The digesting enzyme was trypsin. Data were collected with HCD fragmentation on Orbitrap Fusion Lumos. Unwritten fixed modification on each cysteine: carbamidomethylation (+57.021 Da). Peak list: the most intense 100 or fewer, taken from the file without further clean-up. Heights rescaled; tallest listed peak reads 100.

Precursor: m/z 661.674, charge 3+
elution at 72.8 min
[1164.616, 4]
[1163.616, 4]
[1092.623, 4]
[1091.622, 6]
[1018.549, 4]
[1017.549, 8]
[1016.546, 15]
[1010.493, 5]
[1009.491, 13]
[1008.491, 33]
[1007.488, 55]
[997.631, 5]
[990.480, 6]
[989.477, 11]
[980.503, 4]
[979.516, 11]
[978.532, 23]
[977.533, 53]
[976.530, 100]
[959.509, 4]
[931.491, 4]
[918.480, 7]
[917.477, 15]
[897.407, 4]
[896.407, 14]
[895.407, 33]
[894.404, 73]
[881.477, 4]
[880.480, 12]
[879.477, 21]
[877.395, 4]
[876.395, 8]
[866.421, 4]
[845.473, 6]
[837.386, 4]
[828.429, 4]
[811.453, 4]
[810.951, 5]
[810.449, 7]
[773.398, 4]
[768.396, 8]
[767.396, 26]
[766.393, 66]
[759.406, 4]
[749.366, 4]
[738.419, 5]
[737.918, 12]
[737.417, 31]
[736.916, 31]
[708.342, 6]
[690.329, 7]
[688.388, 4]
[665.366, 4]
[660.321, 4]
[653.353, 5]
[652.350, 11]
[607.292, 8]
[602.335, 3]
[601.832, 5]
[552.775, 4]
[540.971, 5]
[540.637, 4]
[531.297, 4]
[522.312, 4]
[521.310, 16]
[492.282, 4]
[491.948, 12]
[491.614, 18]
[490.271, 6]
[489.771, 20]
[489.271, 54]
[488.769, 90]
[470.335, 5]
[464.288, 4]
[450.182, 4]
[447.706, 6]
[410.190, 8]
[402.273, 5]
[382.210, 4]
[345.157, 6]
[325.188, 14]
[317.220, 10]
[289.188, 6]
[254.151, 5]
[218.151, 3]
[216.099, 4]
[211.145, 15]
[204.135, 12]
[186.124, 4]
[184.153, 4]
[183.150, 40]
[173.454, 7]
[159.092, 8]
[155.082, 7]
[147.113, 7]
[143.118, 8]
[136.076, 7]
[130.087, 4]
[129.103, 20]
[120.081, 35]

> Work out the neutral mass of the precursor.
Neutral mass: 1982.000 Da; formula: (m/z − 1.00728) × 3.

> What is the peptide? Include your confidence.
KMFEATEGLPINMGFLGK
Confidence: almost certain

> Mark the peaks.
{"120.08": "immonium F", "129.10": "y1-H2O+", "130.09": "y1-NH3+", "147.11": "y1+", "183.15": "int. LP-CO", "184.15": "int. LP-CO iso1", "186.12": "y2-H2O+", "204.14": "y2+", "211.15": "int. LP", "317.22": "y3+", "325.19": "int. PIN", "410.19": "b7-H2O++", "447.71": "b8++", "450.18": "int. NMGF", "464.29": "y4+", "488.77": "y9++", "489.27": "y9++ iso1", "489.77": "y9++ iso2", "490.27": "y9++ iso3", "521.31": "y5+", "522.31": "y5+ iso1", "552.78": "b10++", "607.29": "b5+", "652.35": "y6+", "653.35": "y6+ iso1", "660.32": "int. PINMGF", "690.33": "b6-H2O+", "708.34": "b6+", "749.37": "y7-NH3+", "766.39": "y7+", "767.40": "y7+ iso1", "768.40": "y7+ iso2", "837.39": "b7+", "876.40": "b8-H2O+", "877.40": "b8-H2O+ iso1", "879.48": "y8+", "880.48": "y8+ iso1", "881.48": "y8+ iso2", "894.40": "b8+", "895.41": "b8+ iso1", "896.41": "b8+ iso2", "897.41": "b8+ iso3", "959.51": "y9-NH3+", "976.53": "y9+", "977.53": "y9+ iso1", "978.53": "y9+ iso2", "989.48": "b9-H2O+", "990.48": "b9-H2O+ iso1", "1007.49": "b9+", "1008.49": "b9+ iso1", "1009.49": "b9+ iso2", "1010.49": "b9+ iso3"}

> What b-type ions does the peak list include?
b5, b6, b7, b8, b9 and b10.